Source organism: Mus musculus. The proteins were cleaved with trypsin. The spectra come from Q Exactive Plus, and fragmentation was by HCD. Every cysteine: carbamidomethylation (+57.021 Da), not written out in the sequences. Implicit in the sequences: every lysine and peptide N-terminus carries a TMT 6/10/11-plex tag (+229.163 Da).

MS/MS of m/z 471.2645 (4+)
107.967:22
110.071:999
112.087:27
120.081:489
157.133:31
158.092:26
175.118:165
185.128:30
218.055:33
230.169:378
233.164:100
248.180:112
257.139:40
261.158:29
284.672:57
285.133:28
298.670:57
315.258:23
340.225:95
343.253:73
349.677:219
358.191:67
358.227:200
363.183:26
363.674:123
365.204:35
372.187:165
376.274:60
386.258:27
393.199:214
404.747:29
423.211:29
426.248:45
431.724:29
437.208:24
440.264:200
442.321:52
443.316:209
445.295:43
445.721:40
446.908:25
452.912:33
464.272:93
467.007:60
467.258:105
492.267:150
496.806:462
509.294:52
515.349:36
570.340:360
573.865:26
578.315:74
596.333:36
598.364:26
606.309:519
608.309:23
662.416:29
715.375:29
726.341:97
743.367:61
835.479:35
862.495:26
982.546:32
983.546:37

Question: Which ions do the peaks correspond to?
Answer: y1 (175.118), y3++ (340.225), y4++ (404.747), y5++ (440.264), y6++ (496.806), y7++ (570.340), y8+++ (426.248), b1 (393.199), b2 (492.267), b3 (606.309), b4 (743.367), b4++ (372.187), b5++ (445.721), y1-NH3 (158.092), y2-NH3 (515.349), y3-NH3 (662.416), y5-NH3 (862.495), b4-NH3 (726.341), b4-H2O++ (363.183), b4-NH3++ (363.674), b5-NH3++ (437.208), a1 (365.204), a3 (578.315), a4 (715.375), precursor-NH3++++ (467.007), internal IA-CO (157.133), internal IA (185.128), internal FI-CO (233.164), internal HF-CO (257.139), internal FI (261.158), internal HF (285.133), immonium H (110.071), immonium R-NH3 (112.087), immonium F (120.081), whole tag (230.169), precursor-NH3++++ M+1 (467.258)

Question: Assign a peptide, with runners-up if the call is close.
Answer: M(diox)VNHFIAEFKR
Confidence: 90%

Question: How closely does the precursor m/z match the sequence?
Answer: Using the theoretical m/z of 471.2657, one obtains an error of -2.5 ppm.